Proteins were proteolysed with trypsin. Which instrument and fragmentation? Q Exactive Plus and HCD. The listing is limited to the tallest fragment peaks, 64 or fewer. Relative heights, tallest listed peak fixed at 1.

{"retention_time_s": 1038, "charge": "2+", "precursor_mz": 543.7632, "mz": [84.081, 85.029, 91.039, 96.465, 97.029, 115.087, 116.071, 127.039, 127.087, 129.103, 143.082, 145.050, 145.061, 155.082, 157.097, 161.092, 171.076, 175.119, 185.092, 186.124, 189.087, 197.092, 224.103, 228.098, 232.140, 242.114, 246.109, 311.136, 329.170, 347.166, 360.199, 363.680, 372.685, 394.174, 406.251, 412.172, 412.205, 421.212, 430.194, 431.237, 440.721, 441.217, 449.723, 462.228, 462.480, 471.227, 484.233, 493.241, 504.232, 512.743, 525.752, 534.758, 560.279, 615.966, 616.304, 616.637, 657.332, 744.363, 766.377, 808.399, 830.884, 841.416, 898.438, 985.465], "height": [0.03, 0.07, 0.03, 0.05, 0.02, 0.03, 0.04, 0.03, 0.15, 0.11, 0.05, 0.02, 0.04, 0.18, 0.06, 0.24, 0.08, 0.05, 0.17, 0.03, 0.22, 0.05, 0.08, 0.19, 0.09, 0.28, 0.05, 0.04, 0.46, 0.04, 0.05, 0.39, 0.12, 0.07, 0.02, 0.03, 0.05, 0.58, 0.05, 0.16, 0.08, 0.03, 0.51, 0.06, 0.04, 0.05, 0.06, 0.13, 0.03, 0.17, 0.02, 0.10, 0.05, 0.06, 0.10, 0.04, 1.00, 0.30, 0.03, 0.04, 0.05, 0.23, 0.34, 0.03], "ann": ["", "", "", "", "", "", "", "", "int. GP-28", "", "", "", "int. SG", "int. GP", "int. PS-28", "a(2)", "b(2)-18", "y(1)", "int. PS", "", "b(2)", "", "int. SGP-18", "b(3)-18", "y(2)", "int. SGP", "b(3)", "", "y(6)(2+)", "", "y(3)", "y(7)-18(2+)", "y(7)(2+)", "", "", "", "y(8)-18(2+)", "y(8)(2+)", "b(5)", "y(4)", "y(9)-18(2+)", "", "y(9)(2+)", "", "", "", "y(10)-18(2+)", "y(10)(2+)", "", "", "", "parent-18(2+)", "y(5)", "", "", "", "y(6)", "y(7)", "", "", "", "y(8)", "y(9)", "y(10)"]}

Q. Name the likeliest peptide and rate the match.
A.
  TSGPSPEAQGR 99%

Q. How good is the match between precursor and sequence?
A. The m/z calculates to 543.7624, so the error is +1.6 ppm.